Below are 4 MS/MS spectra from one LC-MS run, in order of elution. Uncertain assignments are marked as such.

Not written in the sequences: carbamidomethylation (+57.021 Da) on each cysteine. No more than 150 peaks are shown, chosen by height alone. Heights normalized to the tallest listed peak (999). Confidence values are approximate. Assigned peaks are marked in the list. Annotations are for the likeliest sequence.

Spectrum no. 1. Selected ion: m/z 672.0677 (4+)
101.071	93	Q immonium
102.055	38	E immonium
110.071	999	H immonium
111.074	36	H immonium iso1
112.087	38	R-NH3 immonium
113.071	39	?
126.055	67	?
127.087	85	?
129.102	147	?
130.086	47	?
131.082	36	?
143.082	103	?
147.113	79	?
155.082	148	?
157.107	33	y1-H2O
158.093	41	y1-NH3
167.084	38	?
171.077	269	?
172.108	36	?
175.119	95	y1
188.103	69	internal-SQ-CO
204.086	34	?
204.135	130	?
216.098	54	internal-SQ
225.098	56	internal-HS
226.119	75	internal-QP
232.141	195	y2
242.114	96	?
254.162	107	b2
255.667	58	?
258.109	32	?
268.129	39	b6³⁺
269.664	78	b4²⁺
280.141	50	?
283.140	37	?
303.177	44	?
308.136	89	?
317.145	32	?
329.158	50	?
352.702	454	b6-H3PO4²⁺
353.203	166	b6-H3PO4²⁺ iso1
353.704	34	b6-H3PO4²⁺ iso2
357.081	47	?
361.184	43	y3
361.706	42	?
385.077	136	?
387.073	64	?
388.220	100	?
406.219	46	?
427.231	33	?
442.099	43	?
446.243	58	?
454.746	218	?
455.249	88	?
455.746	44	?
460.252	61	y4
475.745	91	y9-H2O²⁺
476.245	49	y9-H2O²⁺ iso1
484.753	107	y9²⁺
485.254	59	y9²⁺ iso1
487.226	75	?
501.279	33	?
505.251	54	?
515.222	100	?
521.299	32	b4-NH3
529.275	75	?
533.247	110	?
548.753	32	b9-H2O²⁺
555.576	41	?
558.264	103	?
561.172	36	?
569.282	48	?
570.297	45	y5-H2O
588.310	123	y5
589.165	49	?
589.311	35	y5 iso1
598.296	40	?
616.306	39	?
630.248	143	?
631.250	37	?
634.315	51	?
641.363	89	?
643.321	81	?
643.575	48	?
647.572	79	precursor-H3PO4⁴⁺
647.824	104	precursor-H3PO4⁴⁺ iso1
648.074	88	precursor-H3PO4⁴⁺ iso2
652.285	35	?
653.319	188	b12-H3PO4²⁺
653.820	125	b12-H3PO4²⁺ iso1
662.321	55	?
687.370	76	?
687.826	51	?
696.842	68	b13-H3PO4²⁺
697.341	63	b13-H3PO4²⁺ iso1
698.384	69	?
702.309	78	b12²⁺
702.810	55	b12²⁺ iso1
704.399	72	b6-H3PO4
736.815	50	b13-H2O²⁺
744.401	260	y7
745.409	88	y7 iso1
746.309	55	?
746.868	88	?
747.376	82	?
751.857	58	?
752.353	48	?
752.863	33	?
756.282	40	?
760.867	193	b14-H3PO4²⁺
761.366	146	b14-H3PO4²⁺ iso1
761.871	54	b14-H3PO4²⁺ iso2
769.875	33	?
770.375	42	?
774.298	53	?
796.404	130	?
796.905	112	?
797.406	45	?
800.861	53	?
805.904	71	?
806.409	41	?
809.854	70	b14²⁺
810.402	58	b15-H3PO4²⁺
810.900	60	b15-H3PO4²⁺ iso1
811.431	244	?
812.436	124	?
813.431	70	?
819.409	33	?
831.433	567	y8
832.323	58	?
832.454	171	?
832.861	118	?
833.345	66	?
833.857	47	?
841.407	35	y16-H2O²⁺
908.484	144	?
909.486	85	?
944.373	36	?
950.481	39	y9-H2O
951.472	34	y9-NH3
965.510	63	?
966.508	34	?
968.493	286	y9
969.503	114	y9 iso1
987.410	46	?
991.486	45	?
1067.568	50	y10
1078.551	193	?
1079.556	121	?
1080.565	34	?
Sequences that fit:
- RPRQPS[Phospho]PSQSSDSQVHSGVQVEGR (75%)
- RPRQPSPSQS[Phospho]SDSQVHSGVQVEGR (10%)
- RPRQPSPSQSS[Phospho]DSQVHSGVQVEGR (5%)
- RPRQPSPS[Phospho]QSSDSQVHSGVQVEGR (5%)
Same sequence; the site is what is uncertain.

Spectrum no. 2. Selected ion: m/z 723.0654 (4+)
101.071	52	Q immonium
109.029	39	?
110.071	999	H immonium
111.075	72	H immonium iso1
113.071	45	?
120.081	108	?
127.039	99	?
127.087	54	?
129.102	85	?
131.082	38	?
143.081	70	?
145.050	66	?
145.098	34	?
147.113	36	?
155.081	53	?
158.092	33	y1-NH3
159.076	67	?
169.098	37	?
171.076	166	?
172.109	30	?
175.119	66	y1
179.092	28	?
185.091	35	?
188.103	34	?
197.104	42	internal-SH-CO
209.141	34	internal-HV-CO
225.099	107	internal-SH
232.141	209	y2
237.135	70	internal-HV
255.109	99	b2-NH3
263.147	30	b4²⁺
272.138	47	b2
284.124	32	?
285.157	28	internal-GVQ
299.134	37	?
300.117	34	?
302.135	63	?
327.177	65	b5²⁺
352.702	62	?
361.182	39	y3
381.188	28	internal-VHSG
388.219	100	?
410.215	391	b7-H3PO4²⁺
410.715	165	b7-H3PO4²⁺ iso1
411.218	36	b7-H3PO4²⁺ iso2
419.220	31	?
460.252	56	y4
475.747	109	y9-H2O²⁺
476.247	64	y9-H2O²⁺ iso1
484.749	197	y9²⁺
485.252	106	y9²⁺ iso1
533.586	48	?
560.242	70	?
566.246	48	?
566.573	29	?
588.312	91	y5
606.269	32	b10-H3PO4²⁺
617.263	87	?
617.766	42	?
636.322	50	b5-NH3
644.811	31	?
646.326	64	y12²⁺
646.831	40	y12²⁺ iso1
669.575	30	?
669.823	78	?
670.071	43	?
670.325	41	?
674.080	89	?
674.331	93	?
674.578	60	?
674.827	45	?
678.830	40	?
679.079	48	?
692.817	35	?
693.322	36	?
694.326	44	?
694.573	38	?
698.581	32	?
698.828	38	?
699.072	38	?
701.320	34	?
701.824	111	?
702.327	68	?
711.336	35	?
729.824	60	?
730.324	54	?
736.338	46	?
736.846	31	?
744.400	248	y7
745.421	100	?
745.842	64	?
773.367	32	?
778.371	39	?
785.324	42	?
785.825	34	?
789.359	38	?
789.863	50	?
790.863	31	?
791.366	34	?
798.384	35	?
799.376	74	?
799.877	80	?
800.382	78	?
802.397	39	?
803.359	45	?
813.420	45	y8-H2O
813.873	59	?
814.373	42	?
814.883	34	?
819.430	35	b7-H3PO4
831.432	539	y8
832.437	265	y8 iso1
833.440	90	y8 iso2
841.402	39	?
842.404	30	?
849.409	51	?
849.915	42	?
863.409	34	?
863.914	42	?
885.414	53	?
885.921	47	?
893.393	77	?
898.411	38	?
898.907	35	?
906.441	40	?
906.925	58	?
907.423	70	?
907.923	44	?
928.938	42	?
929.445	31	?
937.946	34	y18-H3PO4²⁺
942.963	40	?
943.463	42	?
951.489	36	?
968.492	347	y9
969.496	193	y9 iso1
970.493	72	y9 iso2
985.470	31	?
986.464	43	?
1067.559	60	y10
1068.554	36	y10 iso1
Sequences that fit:
- DRPRQPS[Phospho]PS[Phospho]QSSDSHVHSGVQVEGR (60%)
- DRPRQPS[Phospho]PSQS[Phospho]SDSHVHSGVQVEGR (20%)
- DRPRQPS[Phospho]PSQSS[Phospho]DSHVHSGVQVEGR (15%)
Same sequence; the site is what is uncertain.

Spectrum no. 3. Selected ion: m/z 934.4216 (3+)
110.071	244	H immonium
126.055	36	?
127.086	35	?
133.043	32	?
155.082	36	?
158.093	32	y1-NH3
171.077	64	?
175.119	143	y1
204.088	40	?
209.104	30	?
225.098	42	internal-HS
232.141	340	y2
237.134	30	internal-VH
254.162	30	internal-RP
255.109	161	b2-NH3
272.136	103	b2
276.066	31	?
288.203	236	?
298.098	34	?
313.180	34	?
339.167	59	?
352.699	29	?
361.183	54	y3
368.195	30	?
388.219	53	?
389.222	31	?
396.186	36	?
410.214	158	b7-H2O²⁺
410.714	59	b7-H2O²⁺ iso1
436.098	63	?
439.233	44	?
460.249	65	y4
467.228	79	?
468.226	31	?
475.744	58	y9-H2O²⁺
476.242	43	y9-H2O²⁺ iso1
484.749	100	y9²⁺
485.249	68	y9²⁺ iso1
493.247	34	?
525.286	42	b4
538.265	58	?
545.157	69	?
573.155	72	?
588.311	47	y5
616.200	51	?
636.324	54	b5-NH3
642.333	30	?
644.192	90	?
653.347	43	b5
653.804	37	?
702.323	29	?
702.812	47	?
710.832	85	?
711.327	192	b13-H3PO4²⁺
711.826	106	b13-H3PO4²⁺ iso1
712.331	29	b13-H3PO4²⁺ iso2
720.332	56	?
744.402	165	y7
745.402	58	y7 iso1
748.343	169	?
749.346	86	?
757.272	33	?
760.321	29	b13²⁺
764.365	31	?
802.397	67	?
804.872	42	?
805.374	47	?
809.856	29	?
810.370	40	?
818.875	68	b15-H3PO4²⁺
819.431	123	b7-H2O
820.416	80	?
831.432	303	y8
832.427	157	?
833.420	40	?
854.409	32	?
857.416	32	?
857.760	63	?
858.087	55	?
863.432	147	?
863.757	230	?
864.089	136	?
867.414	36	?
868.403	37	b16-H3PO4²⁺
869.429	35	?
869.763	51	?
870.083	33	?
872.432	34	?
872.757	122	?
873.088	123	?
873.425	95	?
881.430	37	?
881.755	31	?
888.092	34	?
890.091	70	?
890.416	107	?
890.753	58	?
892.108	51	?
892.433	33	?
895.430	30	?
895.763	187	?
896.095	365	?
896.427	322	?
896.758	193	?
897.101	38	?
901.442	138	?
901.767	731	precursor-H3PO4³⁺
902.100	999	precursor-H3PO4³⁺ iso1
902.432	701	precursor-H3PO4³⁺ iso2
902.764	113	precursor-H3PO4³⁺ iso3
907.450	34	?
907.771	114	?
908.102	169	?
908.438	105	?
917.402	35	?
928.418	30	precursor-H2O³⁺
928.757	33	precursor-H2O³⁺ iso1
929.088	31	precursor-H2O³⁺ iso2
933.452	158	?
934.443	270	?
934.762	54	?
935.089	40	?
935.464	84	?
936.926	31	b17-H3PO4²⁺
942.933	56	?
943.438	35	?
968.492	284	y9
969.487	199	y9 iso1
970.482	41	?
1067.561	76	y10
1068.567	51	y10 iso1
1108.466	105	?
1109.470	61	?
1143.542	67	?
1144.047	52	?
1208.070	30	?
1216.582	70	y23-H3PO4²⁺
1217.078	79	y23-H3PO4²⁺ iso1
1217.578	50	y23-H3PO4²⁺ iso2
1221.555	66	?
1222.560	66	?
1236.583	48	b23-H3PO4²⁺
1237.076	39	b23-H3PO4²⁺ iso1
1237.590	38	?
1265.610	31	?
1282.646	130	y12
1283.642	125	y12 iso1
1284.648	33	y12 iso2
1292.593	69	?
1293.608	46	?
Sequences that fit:
- DRPRQPSPSQ[Deamidated]SS[Phospho]DSQVHSGVQVEGR (85%)
Modified residues: deamidation on Q10 and phosphorylation on S12; Molecular formula: C109H178N39O46P; Calculated monoisotopic mass: 2800.2526 Da; Error: -3.4 ppm; Cleavages seen: 13 of 24

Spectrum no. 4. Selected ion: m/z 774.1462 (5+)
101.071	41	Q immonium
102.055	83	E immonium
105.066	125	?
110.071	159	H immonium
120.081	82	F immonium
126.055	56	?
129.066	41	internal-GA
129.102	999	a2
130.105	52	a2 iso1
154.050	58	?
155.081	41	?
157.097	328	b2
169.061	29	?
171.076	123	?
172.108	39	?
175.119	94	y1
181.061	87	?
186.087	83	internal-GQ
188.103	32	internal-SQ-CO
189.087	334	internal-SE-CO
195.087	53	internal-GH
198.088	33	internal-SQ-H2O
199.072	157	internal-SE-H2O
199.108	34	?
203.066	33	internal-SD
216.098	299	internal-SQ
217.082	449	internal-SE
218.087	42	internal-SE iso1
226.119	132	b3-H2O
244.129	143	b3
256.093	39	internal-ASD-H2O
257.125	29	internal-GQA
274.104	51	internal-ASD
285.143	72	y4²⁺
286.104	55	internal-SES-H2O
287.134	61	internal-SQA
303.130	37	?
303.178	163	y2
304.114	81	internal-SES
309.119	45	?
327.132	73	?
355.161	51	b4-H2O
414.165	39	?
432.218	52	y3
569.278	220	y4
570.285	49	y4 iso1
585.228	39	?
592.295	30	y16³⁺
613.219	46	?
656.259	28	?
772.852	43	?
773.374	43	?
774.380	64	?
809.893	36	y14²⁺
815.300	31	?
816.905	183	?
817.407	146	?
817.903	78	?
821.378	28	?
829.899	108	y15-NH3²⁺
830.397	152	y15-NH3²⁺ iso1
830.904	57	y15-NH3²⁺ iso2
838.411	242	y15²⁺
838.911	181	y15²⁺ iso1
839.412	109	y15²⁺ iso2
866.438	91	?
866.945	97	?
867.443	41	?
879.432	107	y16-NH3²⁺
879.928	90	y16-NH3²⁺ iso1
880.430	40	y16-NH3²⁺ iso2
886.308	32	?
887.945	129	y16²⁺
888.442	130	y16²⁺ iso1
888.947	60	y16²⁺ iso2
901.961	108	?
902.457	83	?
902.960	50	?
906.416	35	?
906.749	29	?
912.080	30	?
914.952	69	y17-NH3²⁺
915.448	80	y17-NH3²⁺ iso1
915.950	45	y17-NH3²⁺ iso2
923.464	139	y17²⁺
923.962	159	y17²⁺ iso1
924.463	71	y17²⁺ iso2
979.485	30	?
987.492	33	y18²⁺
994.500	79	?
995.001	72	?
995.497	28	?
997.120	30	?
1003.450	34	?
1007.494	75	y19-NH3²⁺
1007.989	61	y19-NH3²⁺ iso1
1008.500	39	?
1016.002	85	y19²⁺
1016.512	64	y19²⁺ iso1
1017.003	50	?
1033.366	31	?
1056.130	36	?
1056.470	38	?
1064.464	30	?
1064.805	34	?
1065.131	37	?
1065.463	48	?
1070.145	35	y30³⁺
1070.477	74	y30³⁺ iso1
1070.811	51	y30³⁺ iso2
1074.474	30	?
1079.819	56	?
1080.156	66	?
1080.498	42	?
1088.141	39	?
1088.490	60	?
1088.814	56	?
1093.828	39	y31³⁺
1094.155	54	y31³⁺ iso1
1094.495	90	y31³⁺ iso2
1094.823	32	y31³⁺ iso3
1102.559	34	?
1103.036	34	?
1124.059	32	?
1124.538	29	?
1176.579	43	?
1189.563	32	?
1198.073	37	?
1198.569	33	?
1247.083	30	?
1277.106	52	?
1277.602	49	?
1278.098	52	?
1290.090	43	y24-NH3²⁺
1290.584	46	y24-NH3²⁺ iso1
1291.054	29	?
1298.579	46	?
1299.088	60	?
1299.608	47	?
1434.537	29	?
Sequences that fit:
- GVSESQASDSEGHSDFSEGQAVGAHRQSGAGQ[Deamidated]RHEQR (40%)
- GVSESQASDSEGHSDFSEGQAVGAHRQ[Deamidated]SGAGQRHEQR (35%)
- GVSESQASDSEGHSDFSEGQAVGAHRQSGAGQR[Deamidated]HEQR (10%)
Same sequence; the site is what is uncertain.

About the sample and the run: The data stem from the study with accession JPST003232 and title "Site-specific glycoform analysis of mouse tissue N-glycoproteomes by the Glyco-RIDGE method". The biological material was derived from Mus musculus. Experimental condition: material: stomach. Digest: trypsin. The experiment used LTQ Orbitrap Velos as its mass spectrometer.